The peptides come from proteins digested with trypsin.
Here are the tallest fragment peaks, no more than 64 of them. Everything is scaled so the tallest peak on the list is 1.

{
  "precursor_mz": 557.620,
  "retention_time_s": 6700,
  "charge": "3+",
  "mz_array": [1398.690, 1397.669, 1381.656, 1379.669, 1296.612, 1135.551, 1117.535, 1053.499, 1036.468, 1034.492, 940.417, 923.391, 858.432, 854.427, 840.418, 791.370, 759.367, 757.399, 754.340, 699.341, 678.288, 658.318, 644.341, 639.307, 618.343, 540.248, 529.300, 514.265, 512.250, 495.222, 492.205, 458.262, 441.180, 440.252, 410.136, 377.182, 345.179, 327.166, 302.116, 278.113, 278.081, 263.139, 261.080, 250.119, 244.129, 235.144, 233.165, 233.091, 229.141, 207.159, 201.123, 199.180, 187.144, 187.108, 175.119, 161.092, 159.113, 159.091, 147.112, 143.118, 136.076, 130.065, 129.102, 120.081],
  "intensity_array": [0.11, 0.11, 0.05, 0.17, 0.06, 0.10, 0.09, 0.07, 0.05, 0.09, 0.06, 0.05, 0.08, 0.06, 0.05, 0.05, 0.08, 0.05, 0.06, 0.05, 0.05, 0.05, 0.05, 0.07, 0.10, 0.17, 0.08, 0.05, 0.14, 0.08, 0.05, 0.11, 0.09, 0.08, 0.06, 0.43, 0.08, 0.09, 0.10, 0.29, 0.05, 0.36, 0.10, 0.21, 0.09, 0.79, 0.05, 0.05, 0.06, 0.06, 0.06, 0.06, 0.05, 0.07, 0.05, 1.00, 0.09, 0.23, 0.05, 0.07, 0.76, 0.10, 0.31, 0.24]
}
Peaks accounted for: imm Y at 136.076, imm W at 159.091, y2 at 161.092, a2 at 235.144, int. KD at 244.129, int. YN-CO at 250.119, b2 at 263.139, int. YN at 278.113, int. DW at 302.116, int. KDT-H2O at 327.166, int. KDT at 345.179, b3 at 377.182, int. IKDT at 458.262, int. NYVD at 492.205, a4 at 512.250, int. VDWI at 514.265, b4 at 540.248, y6 at 618.343, b5 at 639.307, b11²⁺ at 699.341, b6 at 754.340, b7-NH3 at 923.391, b7 at 940.417, b8-NH3 at 1036.468, b8 at 1053.499, b10 at 1296.612, b11-H2O at 1379.669, b11 at 1397.669
Putative peptide: VYNYVDWIKDTIAA
P(correct): 0.99
PTMs: none
Molecular formula: C79H115N17O23
Monoisotopic mass: 1669.8352 Da
Bonds covered: 10 of 13
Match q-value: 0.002
Neutral mass: 1669.838 Da
Specificity: one end was not made by the enzyme
Order not fixed by the main ion series: V1-Y2, K9-D10